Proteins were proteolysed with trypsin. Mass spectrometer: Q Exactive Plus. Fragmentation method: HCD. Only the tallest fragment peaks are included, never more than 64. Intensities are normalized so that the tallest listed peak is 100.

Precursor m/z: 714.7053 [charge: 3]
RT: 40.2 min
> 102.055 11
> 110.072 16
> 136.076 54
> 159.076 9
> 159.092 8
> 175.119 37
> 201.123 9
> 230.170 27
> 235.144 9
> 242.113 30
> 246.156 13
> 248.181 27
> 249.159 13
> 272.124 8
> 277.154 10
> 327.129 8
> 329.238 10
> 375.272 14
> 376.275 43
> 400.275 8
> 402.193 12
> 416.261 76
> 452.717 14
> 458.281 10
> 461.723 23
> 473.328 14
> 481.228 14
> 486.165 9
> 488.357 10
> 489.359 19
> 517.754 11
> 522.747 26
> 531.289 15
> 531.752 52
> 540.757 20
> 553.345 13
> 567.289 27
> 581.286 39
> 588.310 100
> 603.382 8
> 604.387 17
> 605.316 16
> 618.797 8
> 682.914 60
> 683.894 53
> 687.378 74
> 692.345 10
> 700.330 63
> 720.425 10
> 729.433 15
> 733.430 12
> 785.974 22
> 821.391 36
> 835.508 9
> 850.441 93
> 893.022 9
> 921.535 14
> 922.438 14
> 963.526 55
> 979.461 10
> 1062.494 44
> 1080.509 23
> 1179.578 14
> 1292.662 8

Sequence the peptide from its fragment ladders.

The neutral mass is 2141.094 Da for the 3+ precursor at m/z 714.7053.

The y-ion series, read from the C-terminus, with a start of 19.018 (water plus a proton):
y1 175.119: +156.101 = R
y2 246.156: +71.037 = A
y4 416.261: +170.105 = possibly A + V, or G + L/I
y5 531.289: +115.028 = D
y6 588.310: +57.021 = G
y7 687.378: +99.068 = V
y8 850.441: +163.063 = Y
y9 963.526: +113.085 = L/I
From the final y ion to the whole peptide (MH+): 1178.58 = a gap of unknown composition

b ladder, starting at 1.007 for a proton, read from the N-terminus:
b1 329.238: +328.231 = V with the terminal +229.16
b2 458.281: +129.043 = E
b3 605.316: +147.035 = M(+15.99)
b4 692.345: +87.029 = S
b5 821.391: +129.046 = E
b6 922.438: +101.047 = T
b7 979.461: +57.023 = G
b8 1080.509: +101.048 = T
b9 1179.578: +99.069 = V
b10 1292.662: +113.084 = L/I

Partial sequence: [+229.1629]-VEM[+15.9949]SETGTVLYVGD[gap 170.105]AR. Read L as L or I.

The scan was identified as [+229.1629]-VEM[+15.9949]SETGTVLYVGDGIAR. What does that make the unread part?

170.105: GI, 170.106 by calculation
The peptide's calculated mass is 2141.088 Da.

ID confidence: near certain
Fragment ions: 102.055 [immonium E], 136.076 [immonium Y], 159.076 [int TG], 175.119 [y1], 201.123 [int TV], 230.170 [cleaved tag], 246.156 [y2], 249.159 [int LY-CO], 272.124 [int VGD], 277.154 [int LY], 329.238 [b1], 416.261 [y4], 458.281 [b2], 531.289 [y5], 588.310 [y6], 605.316 [b3], 687.378 [y7], 692.345 [b4], 821.391 [b5], 850.441 [y8], 922.438 [b6], 963.526 [y9], 979.461 [b7], 1062.494 [b8-H2O], 1080.509 [b8], 1179.578 [b9], 1292.662 [b10]